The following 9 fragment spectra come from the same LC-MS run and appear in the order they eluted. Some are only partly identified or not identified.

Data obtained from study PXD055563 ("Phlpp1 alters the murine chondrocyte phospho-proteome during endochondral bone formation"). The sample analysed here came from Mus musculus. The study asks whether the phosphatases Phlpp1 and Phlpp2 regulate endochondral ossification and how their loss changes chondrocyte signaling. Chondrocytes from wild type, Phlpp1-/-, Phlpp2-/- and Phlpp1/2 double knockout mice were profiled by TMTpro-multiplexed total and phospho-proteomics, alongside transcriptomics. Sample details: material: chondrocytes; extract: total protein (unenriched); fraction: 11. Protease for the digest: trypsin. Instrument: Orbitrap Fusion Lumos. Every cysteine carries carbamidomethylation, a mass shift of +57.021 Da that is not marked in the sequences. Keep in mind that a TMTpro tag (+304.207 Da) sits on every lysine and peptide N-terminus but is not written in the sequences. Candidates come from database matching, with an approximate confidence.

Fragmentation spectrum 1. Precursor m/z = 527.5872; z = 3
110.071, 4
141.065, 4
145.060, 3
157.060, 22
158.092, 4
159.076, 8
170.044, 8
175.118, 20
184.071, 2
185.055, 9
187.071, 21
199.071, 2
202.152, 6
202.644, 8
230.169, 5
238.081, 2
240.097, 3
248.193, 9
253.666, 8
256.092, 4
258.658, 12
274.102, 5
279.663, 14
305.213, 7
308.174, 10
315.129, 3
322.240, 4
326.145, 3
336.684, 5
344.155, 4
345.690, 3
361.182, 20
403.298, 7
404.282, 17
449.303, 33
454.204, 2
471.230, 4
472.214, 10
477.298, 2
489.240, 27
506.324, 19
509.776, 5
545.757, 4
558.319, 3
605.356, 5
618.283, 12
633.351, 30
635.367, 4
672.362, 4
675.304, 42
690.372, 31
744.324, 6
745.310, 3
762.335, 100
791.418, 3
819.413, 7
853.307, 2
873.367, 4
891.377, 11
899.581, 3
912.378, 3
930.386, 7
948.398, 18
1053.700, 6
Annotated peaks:
175.118: y1
891.377: y7
404.282: b1
690.372: b4
158.092: y1-NH3
873.367: y7-H2O
558.319: b3-H2O
672.362: b4-H2O
305.213: cleaved tag
Best match: VDGNPLACDCR
Estimated probability: 0.35
Competing matches: none of these, probability 0.65
Observed mass: 1579.740 Da

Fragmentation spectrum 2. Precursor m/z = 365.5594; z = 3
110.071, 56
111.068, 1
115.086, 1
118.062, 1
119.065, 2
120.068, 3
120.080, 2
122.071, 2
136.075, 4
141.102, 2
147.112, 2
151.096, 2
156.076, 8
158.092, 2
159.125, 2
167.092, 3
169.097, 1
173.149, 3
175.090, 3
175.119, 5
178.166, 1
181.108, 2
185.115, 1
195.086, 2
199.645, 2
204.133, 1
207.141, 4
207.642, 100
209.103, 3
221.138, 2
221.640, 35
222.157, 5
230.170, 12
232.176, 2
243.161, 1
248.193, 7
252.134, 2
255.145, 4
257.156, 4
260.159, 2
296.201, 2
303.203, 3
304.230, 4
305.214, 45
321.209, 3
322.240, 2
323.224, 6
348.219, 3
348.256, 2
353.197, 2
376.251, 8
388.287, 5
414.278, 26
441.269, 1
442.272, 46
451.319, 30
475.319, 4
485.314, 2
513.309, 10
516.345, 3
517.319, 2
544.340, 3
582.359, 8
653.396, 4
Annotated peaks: none
Best match: none found
Observed mass: 1093.656 Da

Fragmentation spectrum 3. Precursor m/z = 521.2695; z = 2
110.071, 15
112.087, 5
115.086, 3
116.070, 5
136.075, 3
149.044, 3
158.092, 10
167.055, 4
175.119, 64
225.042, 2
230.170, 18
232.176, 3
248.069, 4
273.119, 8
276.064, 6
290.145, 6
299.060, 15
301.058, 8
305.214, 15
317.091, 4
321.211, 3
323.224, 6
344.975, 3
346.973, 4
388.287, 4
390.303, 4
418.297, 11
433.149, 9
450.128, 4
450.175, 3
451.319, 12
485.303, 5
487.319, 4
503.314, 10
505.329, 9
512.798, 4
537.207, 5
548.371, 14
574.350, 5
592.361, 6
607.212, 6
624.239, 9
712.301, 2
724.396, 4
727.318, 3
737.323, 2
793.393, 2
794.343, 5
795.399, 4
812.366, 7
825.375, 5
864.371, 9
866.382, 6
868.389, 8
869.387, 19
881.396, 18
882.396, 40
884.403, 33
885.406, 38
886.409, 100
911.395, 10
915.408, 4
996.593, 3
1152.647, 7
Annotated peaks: none
Best match: no confident match
Observed mass: 1040.524 Da

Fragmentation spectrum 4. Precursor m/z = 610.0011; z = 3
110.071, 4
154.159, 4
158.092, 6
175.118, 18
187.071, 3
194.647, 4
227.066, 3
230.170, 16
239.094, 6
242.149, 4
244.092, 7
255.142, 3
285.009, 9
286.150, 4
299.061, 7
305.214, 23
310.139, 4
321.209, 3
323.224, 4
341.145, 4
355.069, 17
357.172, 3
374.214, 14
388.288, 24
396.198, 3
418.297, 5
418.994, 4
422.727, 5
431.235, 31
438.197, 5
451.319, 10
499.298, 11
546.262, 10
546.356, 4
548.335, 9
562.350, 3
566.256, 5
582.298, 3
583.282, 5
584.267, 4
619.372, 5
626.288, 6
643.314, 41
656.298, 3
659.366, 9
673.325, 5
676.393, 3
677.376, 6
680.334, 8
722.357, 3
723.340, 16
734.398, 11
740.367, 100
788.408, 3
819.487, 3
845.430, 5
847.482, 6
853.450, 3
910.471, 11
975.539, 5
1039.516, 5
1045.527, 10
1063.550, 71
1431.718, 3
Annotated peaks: none
Best match: no peptide assigned
Observed mass: 1826.981 Da

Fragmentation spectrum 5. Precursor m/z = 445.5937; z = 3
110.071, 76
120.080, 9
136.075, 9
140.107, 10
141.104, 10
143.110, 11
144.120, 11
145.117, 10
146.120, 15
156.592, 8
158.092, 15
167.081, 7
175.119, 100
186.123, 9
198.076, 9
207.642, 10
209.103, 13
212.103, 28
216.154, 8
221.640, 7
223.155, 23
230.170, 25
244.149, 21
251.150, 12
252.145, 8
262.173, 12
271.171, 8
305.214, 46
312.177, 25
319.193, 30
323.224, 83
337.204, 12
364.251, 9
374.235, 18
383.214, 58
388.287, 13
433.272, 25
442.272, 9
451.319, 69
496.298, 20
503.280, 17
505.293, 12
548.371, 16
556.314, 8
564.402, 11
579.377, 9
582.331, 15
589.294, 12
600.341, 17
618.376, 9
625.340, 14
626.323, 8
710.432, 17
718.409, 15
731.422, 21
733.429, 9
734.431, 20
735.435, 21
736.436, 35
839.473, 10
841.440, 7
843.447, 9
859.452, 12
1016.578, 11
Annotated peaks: none
Best match: unassigned
Observed mass: 1333.759 Da

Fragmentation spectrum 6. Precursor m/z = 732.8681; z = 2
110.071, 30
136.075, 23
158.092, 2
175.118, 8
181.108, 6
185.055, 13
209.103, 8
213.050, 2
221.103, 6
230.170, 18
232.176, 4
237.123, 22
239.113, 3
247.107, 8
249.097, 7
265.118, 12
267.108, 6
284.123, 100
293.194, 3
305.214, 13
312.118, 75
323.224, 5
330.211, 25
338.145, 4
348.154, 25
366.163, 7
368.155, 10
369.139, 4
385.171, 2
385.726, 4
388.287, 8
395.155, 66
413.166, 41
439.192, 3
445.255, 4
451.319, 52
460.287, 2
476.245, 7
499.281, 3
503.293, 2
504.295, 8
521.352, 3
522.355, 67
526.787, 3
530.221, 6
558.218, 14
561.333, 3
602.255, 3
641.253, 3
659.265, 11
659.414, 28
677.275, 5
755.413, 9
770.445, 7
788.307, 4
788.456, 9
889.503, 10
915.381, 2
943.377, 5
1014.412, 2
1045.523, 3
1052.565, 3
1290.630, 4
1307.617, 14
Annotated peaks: none
Best match: no peptide assigned
Observed mass: 1463.722 Da

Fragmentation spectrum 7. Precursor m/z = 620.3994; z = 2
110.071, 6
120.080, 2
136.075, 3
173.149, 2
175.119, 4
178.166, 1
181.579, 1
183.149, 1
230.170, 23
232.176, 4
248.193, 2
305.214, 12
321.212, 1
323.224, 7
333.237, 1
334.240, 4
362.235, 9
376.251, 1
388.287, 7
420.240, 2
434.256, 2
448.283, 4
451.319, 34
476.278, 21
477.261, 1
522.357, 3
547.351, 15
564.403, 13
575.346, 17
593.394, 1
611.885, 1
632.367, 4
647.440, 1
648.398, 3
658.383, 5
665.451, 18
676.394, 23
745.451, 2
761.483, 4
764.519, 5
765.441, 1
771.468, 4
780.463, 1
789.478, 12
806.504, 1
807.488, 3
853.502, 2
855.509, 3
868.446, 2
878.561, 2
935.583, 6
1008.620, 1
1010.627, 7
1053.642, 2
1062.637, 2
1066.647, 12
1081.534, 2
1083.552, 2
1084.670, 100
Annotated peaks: none
Best match: no confident match
Observed mass: 1238.784 Da

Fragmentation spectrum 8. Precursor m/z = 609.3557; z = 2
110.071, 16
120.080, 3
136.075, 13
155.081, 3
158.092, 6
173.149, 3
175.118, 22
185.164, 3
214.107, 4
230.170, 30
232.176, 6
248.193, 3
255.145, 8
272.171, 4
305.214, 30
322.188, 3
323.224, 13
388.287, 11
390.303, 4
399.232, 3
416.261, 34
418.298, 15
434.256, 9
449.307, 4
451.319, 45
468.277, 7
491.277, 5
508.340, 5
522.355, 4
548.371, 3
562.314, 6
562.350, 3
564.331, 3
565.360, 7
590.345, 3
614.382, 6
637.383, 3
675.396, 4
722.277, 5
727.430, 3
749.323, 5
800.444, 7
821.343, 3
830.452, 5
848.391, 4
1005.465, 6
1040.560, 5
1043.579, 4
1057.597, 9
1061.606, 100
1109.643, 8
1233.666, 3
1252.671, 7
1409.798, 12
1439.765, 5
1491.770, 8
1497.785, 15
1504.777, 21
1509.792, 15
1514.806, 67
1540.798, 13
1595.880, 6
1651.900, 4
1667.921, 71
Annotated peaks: none
Best match: unassigned
Observed mass: 1216.697 Da

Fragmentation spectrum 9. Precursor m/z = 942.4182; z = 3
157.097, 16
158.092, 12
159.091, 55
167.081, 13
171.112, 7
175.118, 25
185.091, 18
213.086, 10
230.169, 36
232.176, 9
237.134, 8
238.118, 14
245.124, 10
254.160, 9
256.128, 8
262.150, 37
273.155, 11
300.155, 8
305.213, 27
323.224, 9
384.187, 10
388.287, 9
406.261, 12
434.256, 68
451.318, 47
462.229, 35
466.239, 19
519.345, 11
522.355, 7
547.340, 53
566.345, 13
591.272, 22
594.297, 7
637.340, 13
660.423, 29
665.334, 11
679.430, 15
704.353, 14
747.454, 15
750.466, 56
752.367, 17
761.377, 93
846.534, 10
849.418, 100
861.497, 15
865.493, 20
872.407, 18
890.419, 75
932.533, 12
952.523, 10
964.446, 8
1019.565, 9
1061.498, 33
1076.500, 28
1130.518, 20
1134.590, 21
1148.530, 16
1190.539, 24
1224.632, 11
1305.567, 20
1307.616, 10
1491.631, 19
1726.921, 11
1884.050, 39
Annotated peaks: none
Best match: unidentified
Observed mass: 2824.233 Da